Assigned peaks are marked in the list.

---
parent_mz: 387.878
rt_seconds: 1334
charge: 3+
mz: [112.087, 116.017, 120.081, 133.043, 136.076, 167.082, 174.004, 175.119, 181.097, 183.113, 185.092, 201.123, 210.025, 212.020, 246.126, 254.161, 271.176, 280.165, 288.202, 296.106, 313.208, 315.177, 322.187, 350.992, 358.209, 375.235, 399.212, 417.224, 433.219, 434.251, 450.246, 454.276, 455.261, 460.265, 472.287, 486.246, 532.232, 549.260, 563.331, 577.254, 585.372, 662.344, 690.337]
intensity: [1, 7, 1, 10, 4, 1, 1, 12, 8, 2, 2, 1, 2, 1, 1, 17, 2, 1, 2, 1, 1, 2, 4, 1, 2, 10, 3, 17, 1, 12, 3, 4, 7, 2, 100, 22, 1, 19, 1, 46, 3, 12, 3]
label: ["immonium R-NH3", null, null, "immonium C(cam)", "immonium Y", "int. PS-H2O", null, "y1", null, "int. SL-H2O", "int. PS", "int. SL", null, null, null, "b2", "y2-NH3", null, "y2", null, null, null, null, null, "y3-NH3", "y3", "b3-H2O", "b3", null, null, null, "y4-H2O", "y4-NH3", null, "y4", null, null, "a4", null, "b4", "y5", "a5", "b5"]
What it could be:
#1 RPYC[Carbamidomethyl]IPSLR 0.99
Chemical formula: C51H84N16O13S
Calculated monoisotopic mass: 1160.6124 Da
Intensity explained: 79%
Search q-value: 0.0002
Organism: Acanthamoeba castellanii
Neutral mass: 1160.612 Da

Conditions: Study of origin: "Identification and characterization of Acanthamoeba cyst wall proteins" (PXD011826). Source species: Acanthamoeba castellanii str. Neff. Conditions of this sample: strain: Neff; material: purified mature cyst walls. The proteins had been digested by trypsin.